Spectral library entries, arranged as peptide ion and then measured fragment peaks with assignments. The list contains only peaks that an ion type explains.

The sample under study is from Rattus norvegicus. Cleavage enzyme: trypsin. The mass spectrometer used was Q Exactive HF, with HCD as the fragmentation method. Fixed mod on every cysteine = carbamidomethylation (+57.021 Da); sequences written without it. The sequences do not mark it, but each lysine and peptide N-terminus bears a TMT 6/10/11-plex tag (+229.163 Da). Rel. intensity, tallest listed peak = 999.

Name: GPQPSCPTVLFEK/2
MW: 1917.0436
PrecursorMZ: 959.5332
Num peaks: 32
120.0811 51 imm(F)
226.1193 72 PQ internal
230.1706 999 tag ion
287.1916 292 b1
345.1235 43 PSC internal
376.2758 615 y1
384.2460 53 b2
484.3082 215 a3
505.3198 273 y2
512.3038 914 b3
609.3602 38 b4
652.3883 367 y3
668.3912 47 a5
696.3872 144 b5
703.8834 108 y10^2
765.4769 293 y4
816.4423 125 y12^2
856.4202 316 b6
864.5416 66 y5
950.5304 239 precursor-H2O^2
951.0212 450 precursor-NH3^2
965.5839 35 y6
1054.5238 77 b8
1062.6421 456 y7
1125.5897 55 a9
1153.5901 196 b9
1222.6727 104 y8
1309.7118 56 y9
1406.7563 544 y10
1413.7440 114 b11
1542.7850 157 b12
1631.8619 99 y12
Probability correct: 0.99

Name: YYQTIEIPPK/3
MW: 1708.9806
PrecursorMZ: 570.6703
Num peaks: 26
101.0717 77 imm(Q)
102.0556 200 imm(E)
136.0760 111 imm(Y)
187.1446 44 TI-CO internal
197.1295 30 TI-H2O internal
215.1397 64 TI internal
230.1147 42 QT internal
230.1704 310 tag ion
237.1683 74 y2^2
243.1354 46 IE internal
285.6940 423 y3^2
376.2762 999 y1
393.2318 73 b1
473.3298 616 y2
552.3696 34 y3-H2O
556.2974 98 b2
683.4646 29 y4
684.3580 223 b3
757.4083 44 a4
767.3947 191 b4-H2O
785.4047 415 b4
812.5200 29 y5
880.4730 31 b5-H2O
898.4813 146 b5
1027.5334 482 b6
1140.6212 32 b7
Probability correct: 0.99

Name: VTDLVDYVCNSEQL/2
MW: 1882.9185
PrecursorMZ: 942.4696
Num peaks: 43
101.0715 171 imm(Q)
102.0555 61 imm(E)
132.1021 69 y1
133.0435 146 imm(C(cam))
136.0759 391 imm(Y)
184.0722 53 NS-H2O internal
199.0717 63 TD-H2O internal
202.0829 92 NS internal
217.0813 98 TD internal
230.1705 214 tag ion
240.0983 184 EQ-H2O internal
242.1504 533 y2-H2O
243.1334 335 y2-NH3
258.1085 70 EQ internal
260.1096 69 VC internal
260.1606 246 y2
275.0812 229 CN internal
313.1150 44 NSE-H2O internal
327.1300 57 SEQ-H2O internal
329.2397 120 b1
331.1260 71 NSE internal
344.1022 96 CNS-H2O internal
345.1415 80 SEQ internal
362.1133 140 CNS internal
372.1769 43 y3-NH3
430.2860 60 b2
491.1555 93 CNSE internal
545.3149 306 b3
658.4001 340 b4
729.4716 35 a5
757.4691 443 b5
872.4952 999 b6
1007.5652 95 a7
1035.5580 795 b7
1106.6306 73 a8
1134.6262 688 b8
1266.6625 40 a9
1294.6593 132 b9
1408.7013 89 b10
1495.7457 38 b11
1607.7535 40 b12-NH3
1624.7631 53 b12
1625.7700 67 b12 13C
Probability correct: 0.99

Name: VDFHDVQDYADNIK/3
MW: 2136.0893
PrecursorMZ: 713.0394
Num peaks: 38
101.0717 86 imm(Q)
110.0717 238 imm(H)
120.0815 46 imm(F)
136.0759 97 imm(Y)
230.1706 278 tag ion
244.0938 61 QD internal
253.0944 28 HD internal
364.7003 129 b4^2
376.2759 615 y1
386.7264 29 y5-NH3^2
400.1620 53 DFH internal
422.2147 999 b5^2
444.2662 274 b2
471.7486 274 b6^2
489.3608 190 y2
535.7779 180 b7^2
584.2859 32 b8-H2O^2
584.7820 74 b8-NH3^2
591.3350 203 b3
593.2914 684 b8^2
603.4063 314 y3
674.8298 67 b9^2
707.3621 25 precursor-NH3^3
718.4312 341 y4
728.3951 111 b4
767.8492 97 b11^2
772.4453 60 y5-NH3
789.4757 294 y5
843.4216 194 b5
935.4997 26 y6-NH3
942.4859 89 b6
952.5341 181 y6
1049.5398 32 y7-H2O
1050.5486 39 y7-H2O 13C
1067.5616 181 y7
1178.5951 66 y8-NH3
1185.5760 39 b8
1195.6201 87 y8
Probability correct: 0.99